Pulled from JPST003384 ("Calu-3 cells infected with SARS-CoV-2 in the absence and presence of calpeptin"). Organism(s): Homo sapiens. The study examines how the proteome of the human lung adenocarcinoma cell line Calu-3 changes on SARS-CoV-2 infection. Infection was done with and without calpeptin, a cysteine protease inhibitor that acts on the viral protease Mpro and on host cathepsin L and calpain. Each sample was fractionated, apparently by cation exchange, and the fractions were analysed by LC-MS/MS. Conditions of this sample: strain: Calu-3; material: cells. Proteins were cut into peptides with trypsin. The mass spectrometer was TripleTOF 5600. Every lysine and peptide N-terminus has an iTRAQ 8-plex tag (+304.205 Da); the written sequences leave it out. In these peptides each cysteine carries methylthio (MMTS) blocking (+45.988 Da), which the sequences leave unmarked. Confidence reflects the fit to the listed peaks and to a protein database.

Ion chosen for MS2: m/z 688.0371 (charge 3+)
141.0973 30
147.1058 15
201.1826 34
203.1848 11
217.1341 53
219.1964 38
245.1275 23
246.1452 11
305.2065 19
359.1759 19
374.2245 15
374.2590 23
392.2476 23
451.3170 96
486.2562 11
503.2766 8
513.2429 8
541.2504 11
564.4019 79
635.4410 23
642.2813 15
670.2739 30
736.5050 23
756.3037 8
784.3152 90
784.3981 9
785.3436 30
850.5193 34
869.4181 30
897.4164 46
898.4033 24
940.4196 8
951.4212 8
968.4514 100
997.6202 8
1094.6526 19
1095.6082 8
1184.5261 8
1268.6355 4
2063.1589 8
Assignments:
b6: 968.4514
y1: 451.3170
b4: 784.3152
y2: 564.4019
internal PF-CO: 217.1341
b5: 897.4164
y5: 850.5193
b3: 670.2739
a5: 869.4181
internal PF: 245.1275
b1: 392.2476
y3: 635.4410
y7: 1094.6526
a3: 642.2813
b2: 541.2504
a2: 513.2429
b6-NH3: 951.4212
Likeliest peptide: SCENLAPFNTALK (prob. 99%)
Formula: C76[13C]14H148N22[15N]2O26S2
Calculated monoisotopic mass: 2061.0848 Da
Precursor error: +2.2 ppm
Explained intensity: 65%
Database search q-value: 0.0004
Order not fixed by the main ion series: P7-F8, N9-T10